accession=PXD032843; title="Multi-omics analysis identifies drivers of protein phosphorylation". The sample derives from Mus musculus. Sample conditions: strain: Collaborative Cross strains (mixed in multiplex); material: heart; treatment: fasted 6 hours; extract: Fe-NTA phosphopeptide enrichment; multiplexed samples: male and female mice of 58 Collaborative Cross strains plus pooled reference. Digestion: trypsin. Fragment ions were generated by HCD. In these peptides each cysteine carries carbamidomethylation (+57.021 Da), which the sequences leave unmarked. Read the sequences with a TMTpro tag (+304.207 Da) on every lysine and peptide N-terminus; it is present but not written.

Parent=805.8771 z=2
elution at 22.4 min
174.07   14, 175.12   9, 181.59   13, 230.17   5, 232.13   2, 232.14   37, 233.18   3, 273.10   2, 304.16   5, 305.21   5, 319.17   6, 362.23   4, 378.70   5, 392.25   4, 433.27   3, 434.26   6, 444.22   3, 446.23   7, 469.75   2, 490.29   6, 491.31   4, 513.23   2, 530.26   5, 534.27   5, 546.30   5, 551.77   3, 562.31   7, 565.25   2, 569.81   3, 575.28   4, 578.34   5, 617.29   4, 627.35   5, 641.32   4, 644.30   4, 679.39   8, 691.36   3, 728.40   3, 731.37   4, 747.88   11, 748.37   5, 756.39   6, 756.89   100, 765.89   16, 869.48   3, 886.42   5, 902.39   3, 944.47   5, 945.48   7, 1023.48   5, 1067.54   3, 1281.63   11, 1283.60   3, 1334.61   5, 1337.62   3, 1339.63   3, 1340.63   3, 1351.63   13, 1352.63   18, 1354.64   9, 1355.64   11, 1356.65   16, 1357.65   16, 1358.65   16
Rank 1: GQHELS[+79.9663]EVDGR [0.99]
Elemental formula: C57[13C]7H105N18[15N]2O26P; Monoisotopic mass: 1609.7422 Da; Backbone bonds with an ion: 9 of 10; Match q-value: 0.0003; Order taken from the database: V8-D9
Peak assignments:
174.07   14 ?, 175.12   9 y(1), 181.59   13 ?, 230.17   5 ?, 232.13   2 ?, 232.14   37 y(2), 233.18   3 ?, 273.10   2 ?, 304.16   5 ?, 305.21   5 intact tag, 319.17   6 ?, 362.23   4 b(1), 378.70   5 ?, 392.25   4 ?, 433.27   3 ?, 434.26   6 ?, 444.22   3 ?, 446.23   7 y(4), 469.75   2 b(6)-98(2+), 490.29   6 b(2), 491.31   4 ?, 513.23   2 ?, 530.26   5 ?, 534.27   5 b(7)-98(2+), 546.30   5 ?, 551.77   3 ?, 562.31   7 ?, 565.25   2 ?, 569.81   3 ?, 575.28   4 y(5), 578.34   5 ?, 617.29   4 ?, 627.35   5 b(3), 641.32   4 b(9)-98(2+), 644.30   4 y(6)-98, 679.39   8 ?, 691.36   3 ?, 728.40   3 a(4), 731.37   4 ?, 747.88   11 ?, 748.37   5 ?, 756.39   6 b(4), 756.89   100 precursor-98(2+), 765.89   16 ?, 869.48   3 b(5), 886.42   5 y(8)-98, 902.39   3 ?, 944.47   5 ?, 945.48   7 ?, 1023.48   5 y(9)-98, 1067.54   3 b(7)-98, 1281.63   11 b(9)-98, 1283.60   3 ?, 1334.61   5 ?, 1337.62   3 ?, 1339.63   3 ?, 1340.63   3 ?, 1351.63   13 ?, 1352.63   18 ?, 1354.64   9 ?, 1355.64   11 ?, 1356.65   16 ?, 1357.65   16 ?, 1358.65   16 ?